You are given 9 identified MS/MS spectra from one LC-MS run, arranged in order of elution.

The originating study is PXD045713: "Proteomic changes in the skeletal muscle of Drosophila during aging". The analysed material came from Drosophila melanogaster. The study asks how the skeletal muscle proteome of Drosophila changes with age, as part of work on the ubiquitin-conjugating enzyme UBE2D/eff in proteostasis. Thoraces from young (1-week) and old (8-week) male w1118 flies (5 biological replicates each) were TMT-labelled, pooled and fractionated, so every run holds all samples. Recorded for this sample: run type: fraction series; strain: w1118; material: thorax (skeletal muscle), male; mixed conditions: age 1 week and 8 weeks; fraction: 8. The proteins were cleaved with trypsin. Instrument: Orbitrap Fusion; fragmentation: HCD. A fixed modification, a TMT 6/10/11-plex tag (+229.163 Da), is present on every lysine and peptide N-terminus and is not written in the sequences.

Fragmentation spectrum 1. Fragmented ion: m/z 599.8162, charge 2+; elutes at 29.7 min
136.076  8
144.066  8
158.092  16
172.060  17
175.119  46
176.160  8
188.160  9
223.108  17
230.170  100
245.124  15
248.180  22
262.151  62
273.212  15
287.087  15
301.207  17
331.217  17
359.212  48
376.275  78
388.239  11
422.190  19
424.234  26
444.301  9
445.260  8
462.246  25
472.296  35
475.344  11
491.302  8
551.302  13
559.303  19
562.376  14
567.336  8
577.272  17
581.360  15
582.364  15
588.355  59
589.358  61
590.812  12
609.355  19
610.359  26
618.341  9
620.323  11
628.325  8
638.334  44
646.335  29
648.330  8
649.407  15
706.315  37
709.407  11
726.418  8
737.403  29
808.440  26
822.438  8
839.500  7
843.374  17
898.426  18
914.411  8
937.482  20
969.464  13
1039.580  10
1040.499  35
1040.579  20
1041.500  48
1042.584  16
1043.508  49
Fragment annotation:
230.17 intact tag
262.15 y2
175.12 y1
638.33 b4
737.40 b5
808.44 b6
937.48 b7
898.43 y8
223.11 y4-NH3(2+)
301.21 b1
158.09 y1-NH3
273.21 a1
245.12 y2-NH3
551.30 b3
590.81 parent-H2O(2+)
709.41 a5
388.24 b2
620.32 b4-H2O
648.33 y6
136.08 imm(Y)
Top hit: ASYSVAESR (0.99)
Modified residues: only the fixed ones | Calculated monoisotopic mass: 1197.6193 Da | Explained intensity: 34% | Protein's organism: Drosophila melanogaster

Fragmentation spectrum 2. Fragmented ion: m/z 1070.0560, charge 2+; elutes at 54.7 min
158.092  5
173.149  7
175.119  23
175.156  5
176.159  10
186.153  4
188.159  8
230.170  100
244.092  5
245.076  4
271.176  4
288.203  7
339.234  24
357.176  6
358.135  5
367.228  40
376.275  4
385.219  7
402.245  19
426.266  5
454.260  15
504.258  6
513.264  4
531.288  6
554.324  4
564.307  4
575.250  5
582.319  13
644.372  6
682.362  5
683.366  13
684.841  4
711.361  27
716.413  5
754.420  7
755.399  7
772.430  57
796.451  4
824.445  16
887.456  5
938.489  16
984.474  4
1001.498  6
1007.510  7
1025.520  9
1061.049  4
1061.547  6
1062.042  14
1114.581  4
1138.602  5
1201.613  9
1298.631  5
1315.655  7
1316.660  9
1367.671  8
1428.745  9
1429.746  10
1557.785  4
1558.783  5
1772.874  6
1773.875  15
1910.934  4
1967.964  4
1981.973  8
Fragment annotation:
230.17 intact tag
772.43 y6
367.23 b1
711.36 b4
339.23 a1
175.12 y1
402.25 y3
824.45 b5
938.49 b6
454.26 b2
1062.04 parent-NH3(2+) isotope
582.32 b3
683.37 a4
1429.75 y12 isotope
1025.52 b7
1316.66 y11 isotope
1428.75 y12
1201.61 y10
1367.67 b10
1007.51 b7-H2O
1315.66 y11
754.42 y6-H2O
288.20 y2
385.22 y3-NH3
755.40 y6-NH3
1061.55 parent-NH3(2+)
1772.87 y15
1001.50 y8
531.29 y4
644.37 y5
357.18 internal ELN
244.09 internal DQ
1558.78 y13 isotope
358.14 internal NDQ
426.27 a2
1298.63 y11-NH3
158.09 y1-NH3
1138.60 b8
887.46 y7
564.31 b3-H2O
984.47 y8-NH3
1114.58 y9
796.45 a5
271.18 y2-NH3
554.32 a3
1557.79 y13
1061.05 parent-H2O(2+)
Top hit: HSQELNSINDQLENLR (0.99)
Modified residues: only the fixed ones | Calculated monoisotopic mass: 2138.0919 Da | Explained intensity: 85%

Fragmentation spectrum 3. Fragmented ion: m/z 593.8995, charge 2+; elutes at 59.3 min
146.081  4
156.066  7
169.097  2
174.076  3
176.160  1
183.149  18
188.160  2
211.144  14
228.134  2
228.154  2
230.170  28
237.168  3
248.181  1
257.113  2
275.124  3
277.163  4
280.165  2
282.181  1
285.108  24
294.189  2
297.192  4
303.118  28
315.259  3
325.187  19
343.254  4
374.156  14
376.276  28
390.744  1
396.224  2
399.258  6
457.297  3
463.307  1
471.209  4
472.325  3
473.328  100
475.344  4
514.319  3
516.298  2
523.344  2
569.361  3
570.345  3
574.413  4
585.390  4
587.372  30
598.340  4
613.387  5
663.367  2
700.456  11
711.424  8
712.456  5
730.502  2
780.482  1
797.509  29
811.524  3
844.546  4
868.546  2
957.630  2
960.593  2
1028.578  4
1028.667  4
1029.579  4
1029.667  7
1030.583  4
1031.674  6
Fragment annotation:
376.28 y1
230.17 intact tag
613.39 b4
712.46 b5
585.39 parent-NH3(2+)
475.34 y2
343.25 b1
844.55 y6
574.41 y3
315.26 a1
811.52 b6
457.30 b2
514.32 b3
730.50 y5
Top hit: LNGVVVK (0.90)
Modified residues: only the fixed ones | Calculated monoisotopic mass: 1185.7851 Da | Explained intensity: 20% | Protein's organism: Drosophila melanogaster

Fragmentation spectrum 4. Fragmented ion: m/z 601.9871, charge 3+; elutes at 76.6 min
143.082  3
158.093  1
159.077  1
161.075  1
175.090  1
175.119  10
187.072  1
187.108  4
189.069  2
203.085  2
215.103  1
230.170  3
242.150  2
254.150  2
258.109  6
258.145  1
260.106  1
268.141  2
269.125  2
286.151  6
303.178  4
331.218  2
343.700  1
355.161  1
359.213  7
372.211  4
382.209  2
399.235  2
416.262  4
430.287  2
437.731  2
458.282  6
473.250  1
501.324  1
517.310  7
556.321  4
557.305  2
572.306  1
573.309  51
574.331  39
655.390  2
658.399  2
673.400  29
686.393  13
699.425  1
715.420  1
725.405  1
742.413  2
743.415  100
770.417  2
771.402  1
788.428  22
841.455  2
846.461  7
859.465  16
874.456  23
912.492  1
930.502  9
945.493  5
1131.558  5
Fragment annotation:
743.42 b5
573.31 b3
574.33 y5
673.40 y6
874.46 b6
788.43 y7
859.47 y8
686.39 b4
175.12 y1
930.50 y9
517.31 y4
359.21 b1
846.46 a6
258.11 internal AAD
286.15 y2-NH3
458.28 b2
1131.56 b9
945.49 b7
187.11 internal VD-CO
416.26 y3
556.32 y5-H2O
303.18 y2
143.08 internal AA
230.17 intact tag
399.24 y3-NH3
242.15 internal LQ
655.39 y6-H2O
189.07 internal GM
770.42 y7-H2O
557.31 y5-NH3
331.22 a1
658.40 a4
841.46 y8-H2O
430.29 a2
203.09 internal MA
725.41 b5-H2O
158.09 y1-NH3
175.09 internal MA-CO
215.10 internal VD
161.08 internal GM-CO
715.42 a5
260.11 internal GMA
187.07 internal AD
912.49 y9-H2O
159.08 internal GT
258.15 internal VGT
771.40 y7-NH3
Top hit: EVDIGMAADVGTLQR (0.99)
Modified residues: only the fixed ones | Calculated monoisotopic mass: 1802.9399 Da | Explained intensity: 95% | Protein's organism: Drosophila melanogaster

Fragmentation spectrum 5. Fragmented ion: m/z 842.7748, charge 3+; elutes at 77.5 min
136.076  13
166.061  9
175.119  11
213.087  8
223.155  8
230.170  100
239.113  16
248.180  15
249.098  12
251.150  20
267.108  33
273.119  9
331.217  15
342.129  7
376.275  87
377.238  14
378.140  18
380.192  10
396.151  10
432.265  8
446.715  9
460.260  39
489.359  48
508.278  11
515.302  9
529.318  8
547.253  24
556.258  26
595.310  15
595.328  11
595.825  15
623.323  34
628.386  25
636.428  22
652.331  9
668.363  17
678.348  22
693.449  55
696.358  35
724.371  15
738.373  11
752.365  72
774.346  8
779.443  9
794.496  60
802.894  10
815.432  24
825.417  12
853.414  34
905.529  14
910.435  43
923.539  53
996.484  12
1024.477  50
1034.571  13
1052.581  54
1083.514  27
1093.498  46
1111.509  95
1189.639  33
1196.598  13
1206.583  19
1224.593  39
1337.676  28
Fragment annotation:
230.17 intact tag
1111.51 b8
376.28 y1
752.37 b4
794.50 y5
693.45 y4
1052.58 y7
923.54 y6
1024.48 b7
489.36 y2
1093.50 b8-H2O
910.44 b6
460.26 b2
1224.59 b9
623.32 b3
853.41 b5
267.11 internal HE
1189.64 y8
1337.68 b10
1083.51 a8
636.43 y3
251.15 internal IH
1206.58 b9-H2O
378.14 internal HEE-H2O
239.11 internal HE-CO
331.22 b1
724.37 a4
595.83 y8(2+) isotope
905.53 y6-H2O
1196.60 a9
136.08 imm(Y)
1034.57 y7-H2O
996.48 a7
249.10 internal HE-H2O
825.42 a5
595.33 y8(2+)
396.15 internal HEE
380.19 internal IHE
273.12 internal TGN
432.27 a2
223.16 internal IH-CO
Top hit: TEYETGNSIIHEETGFLK (0.99)
Modified residues: only the fixed ones | Calculated monoisotopic mass: 2525.3055 Da | Explained intensity: 80%

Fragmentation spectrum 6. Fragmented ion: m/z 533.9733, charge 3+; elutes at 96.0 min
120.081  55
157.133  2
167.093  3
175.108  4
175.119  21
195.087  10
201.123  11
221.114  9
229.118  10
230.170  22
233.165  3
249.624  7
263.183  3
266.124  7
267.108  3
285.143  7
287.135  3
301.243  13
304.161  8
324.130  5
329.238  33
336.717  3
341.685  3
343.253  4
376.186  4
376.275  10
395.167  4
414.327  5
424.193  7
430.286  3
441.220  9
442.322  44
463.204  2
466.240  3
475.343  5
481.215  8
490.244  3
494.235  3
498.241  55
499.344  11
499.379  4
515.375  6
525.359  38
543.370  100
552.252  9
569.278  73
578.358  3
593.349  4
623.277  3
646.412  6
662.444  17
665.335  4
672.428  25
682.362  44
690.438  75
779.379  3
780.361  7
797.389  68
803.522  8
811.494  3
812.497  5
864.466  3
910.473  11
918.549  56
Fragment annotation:
543.37 b3
690.44 b4
569.28 y5
797.39 y7
918.55 b6
498.24 y4
120.08 imm(F)
442.32 b2
682.36 y6
525.36 b3-H2O
329.24 b1
672.43 b4-H2O
230.17 intact tag
175.12 y1
662.44 a4
301.24 a1
201.12 internal ID-CO
910.47 y8
229.12 internal ID
195.09 internal GH
221.11 y3(2+)
441.22 y3
552.25 y5-NH3
803.52 b5
481.22 y4-NH3
304.16 y2
249.62 y4(2+)
285.14 y5(2+)
266.12 internal AGH
424.19 y3-NH3
780.36 y7-NH3
515.38 a3
414.33 a2
324.13 internal GHE
665.34 y6-NH3
395.17 internal AGHE
376.19 internal FID
779.38 y7-H2O
167.09 internal GH-CO
267.11 internal HE
341.69 y6(2+)
287.14 y2-NH3
Top hit: VITFIDLAGHER (0.99)
Modified residues: only the fixed ones | Calculated monoisotopic mass: 1598.8983 Da | Explained intensity: 91%

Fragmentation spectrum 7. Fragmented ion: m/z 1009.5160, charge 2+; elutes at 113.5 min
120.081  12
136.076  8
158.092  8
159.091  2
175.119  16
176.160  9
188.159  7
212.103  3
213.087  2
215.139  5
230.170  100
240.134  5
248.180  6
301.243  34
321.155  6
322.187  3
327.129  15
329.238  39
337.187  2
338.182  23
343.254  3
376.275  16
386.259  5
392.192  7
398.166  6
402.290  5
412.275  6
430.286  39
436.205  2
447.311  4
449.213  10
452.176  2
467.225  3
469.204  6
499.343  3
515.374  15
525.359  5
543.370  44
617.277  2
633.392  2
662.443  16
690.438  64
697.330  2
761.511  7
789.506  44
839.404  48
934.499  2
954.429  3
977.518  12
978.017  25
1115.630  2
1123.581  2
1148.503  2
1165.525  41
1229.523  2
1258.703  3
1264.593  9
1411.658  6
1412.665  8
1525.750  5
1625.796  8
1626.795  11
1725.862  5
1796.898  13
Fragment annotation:
230.17 intact tag
690.44 b4
839.40 y7-CH4SO
543.37 b3
789.51 b5
1165.53 y10-CH4SO
430.29 b2
329.24 b1
301.24 a1
978.02 parent-CH4SO(2+) isotope
338.18 y2
175.12 y1
662.44 a4
327.13 internal PND
515.37 a3
120.08 imm(F)
977.52 parent-CH4SO(2+)
1626.80 y14-CH4SO isotope
449.21 y3-H2O
1264.59 y11-CH4SO
1625.80 y14-CH4SO
158.09 y1-NH3
1412.67 y12-CH4SO isotope
136.08 imm(Y)
761.51 a5
1411.66 y12-CH4SO
469.20 internal PNDAA
321.16 y2-NH3
412.28 b2-H2O
398.17 internal PNDA
525.36 b3-H2O
215.14 internal TL
402.29 a2
212.10 internal PN
954.43 y8-CH4SO
467.23 y3
1115.63 b8
1229.52 y10
697.33 y5-CH4SO
Top hit: VTLFVPNDAAFM(+15.99)EYR (0.99)
Modified residues: oxidation on M12 | Calculated monoisotopic mass: 2017.0182 Da | Explained intensity: 86%

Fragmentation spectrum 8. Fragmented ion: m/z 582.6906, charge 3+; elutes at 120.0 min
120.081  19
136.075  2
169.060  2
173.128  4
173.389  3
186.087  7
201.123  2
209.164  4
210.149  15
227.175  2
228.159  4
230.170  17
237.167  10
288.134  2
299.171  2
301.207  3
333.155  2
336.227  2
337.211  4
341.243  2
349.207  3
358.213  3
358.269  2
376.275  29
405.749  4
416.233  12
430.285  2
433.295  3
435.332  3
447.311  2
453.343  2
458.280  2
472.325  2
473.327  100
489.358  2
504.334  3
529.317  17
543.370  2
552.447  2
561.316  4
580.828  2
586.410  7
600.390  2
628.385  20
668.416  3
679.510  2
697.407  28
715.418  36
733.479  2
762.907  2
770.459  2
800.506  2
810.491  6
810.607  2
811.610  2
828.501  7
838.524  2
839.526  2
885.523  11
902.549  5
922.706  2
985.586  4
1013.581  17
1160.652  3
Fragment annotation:
473.33 y2
715.42 b5
376.28 y1
697.41 b5-H2O
628.39 b4
120.08 imm(F)
230.17 intact tag
1013.58 b8
529.32 b3
416.23 b2
885.52 b7
237.17 y2(2+)
186.09 internal GQ
828.50 b6
586.41 y3
810.49 b6-H2O
985.59 a8
173.13 internal SI-CO
358.21 internal FIP
1160.65 b9
301.21 b1
333.16 internal GQF
733.48 y4
201.12 internal SI
299.17 internal IGQ
600.39 a4
800.51 a6
Top hit: ADLVSIGQFIPK (0.99)
Modified residues: only the fixed ones | Calculated monoisotopic mass: 1745.0493 Da | Explained intensity: 78% | Protein's organism: Drosophila melanogaster

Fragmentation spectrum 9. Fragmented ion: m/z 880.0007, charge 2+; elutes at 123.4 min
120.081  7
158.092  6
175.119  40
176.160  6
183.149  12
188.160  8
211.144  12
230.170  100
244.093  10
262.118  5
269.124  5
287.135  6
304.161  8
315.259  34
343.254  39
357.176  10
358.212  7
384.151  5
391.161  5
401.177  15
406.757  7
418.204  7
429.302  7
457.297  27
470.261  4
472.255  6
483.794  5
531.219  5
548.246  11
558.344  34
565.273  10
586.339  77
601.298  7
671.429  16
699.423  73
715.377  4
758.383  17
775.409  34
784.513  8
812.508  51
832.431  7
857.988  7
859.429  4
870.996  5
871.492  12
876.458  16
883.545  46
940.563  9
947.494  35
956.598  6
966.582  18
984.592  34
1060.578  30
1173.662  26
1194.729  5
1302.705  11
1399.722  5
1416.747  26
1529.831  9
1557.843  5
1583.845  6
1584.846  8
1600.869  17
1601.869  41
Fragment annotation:
230.17 intact tag
586.34 b3
699.42 b4
812.51 b5
883.55 b6
175.12 y1
343.25 b1
947.49 y8
775.41 y6
984.59 b7
315.26 a1
558.34 a3
1060.58 y9
457.30 b2
1416.75 y12
1173.66 y10
966.58 b7-H2O
758.38 y6-NH3
876.46 y7
671.43 a4
401.18 y3-NH3
871.49 parent-NH3(2+)
183.15 internal PI-CO
211.14 internal PI
548.25 y4-NH3
1302.71 y11
244.09 internal NE
565.27 y4
357.18 internal NEL
304.16 y2
784.51 a5
120.08 imm(F)
418.20 y3
601.30 internal PIFNE
358.21 internal PIF
429.30 a2
472.26 internal PIFN
287.14 y2-NH3
158.09 y1-NH3
956.60 a7
262.12 internal FN
871.00 parent-H2O(2+)
1194.73 b9
1399.72 y12-NH3
391.16 internal FNE
470.26 internal NELL
859.43 y7-NH3
Top hit: LNELLATPIFNER (0.99)
Modified residues: only the fixed ones | Calculated monoisotopic mass: 1757.9879 Da | Explained intensity: 87% | Protein's organism: Drosophila melanogaster